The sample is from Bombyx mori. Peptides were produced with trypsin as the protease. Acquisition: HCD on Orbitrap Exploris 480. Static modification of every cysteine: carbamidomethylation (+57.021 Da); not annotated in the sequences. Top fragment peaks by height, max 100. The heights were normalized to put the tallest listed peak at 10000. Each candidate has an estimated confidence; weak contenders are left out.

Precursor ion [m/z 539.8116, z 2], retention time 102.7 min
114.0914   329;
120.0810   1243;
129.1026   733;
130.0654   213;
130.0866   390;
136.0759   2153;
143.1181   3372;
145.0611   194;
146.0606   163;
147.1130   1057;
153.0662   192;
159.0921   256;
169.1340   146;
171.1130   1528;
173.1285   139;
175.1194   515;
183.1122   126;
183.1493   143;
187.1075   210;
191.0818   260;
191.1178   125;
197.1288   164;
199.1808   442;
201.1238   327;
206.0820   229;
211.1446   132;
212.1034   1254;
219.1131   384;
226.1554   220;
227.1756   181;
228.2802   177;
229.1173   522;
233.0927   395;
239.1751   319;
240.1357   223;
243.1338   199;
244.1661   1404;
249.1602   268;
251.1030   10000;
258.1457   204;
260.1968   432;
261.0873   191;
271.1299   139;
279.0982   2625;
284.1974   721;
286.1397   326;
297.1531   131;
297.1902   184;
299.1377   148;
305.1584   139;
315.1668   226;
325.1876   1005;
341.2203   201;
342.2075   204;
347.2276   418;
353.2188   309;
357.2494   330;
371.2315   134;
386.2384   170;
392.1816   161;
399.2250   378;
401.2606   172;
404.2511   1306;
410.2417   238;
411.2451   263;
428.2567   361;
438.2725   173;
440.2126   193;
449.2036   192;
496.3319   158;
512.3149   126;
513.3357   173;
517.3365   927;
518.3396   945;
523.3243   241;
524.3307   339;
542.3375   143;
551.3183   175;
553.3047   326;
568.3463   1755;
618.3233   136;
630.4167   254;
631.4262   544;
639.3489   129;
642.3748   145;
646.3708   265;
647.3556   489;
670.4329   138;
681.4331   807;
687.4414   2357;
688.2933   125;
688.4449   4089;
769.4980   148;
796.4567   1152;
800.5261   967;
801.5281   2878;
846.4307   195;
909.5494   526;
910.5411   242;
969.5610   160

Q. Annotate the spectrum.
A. y1 147.1130, y2 260.1968, y3 347.2276, y4 404.2511, y5 517.3365, y6 630.4167, y7 687.4414, y8 800.5261, b2 279.0982, b3 392.1816, b4 449.2036, y1-18 129.1026, y1-17 130.0866, y4-18 386.2384, b2-18 261.0873, a2 251.1030, IGS-18 internal 240.1357, IGS internal 258.1457, LGL internal 284.1974, GLIG internal 341.2203, LIGS internal 371.2315, Imm-Y 136.0759

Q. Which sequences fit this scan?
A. DYLGLIGSIK [0.99]

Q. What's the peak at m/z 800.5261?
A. The m/z 800.5261 peak is y8, meaning the last 8 residues (LGLIGSIK), charge 1+.

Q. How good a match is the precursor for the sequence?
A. The calculated value is m/z 539.8108, and the resulting error is +1.5 ppm.